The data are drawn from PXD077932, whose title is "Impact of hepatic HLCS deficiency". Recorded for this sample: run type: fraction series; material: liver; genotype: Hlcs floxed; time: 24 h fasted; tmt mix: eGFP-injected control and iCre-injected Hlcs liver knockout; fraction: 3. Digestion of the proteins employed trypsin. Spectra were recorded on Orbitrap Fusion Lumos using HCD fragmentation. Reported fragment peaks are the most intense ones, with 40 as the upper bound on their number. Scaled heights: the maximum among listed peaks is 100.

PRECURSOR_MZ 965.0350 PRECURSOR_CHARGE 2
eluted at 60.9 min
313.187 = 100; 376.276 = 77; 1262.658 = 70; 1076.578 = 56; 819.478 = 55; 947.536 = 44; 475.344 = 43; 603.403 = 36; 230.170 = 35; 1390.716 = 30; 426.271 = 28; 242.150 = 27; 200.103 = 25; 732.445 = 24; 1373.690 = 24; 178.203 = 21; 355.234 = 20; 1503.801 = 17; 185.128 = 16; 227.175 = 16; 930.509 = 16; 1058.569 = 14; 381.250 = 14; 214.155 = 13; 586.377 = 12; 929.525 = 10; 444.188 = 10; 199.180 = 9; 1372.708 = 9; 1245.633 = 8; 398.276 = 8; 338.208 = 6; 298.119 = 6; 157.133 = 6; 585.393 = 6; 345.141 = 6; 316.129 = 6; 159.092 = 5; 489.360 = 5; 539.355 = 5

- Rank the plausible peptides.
  IAQLLQWEQSEQVK(+229.16) (very strong)

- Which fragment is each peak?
  - 376.276: y(1)+ +K(+229.16)
- 475.344: y(2)+ +V
- 603.403: y(3)+ +Q
- 732.445: y(4)+ +E
- 819.478: y(5)+ +S
- 947.536: y(6)+ +Q
- 1076.578: y(7)+ +E
- 1262.658: y(8)+ +W
- 1390.716: y(9)+ +Q
- 1503.801: y(10)+ +L
- 185.128: b(2)+ +IA
- 313.187: b(3)+ +Q
- 426.271: b(4)+ +L
- 539.355: b(5)+ +L
- 585.393: y(3)-H2O+
- 586.377: y(3)-NH3+
- 929.525: y(6)-H2O+
- 930.509: y(6)-NH3+
- 1058.569: y(7)-H2O+
- 1245.633: y(8)-NH3+
- 1372.708: y(9)-H2O+
- 1373.690: y(9)-NH3+
- 157.133: a(2)+
- 398.276: a(4)+
- 199.180: internal-LL-CO
- 200.103: internal-AQ
- 214.155: internal-QL-CO
- 227.175: internal-LL
- 242.150: internal-QL
- 298.119: internal-WE-H2O
- 316.129: internal-WE
- 345.141: internal-EQS
- 355.234: internal-QLL
- 444.188: internal-QWE
- 159.092: imm. W
- 230.170: cleaved tag

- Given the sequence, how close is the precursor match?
  Theoretical m/z 965.0358; mass error -0.8 ppm.

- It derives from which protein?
  Apolipoprotein B-100 (Apob, E9Q414), residues 577 to 590.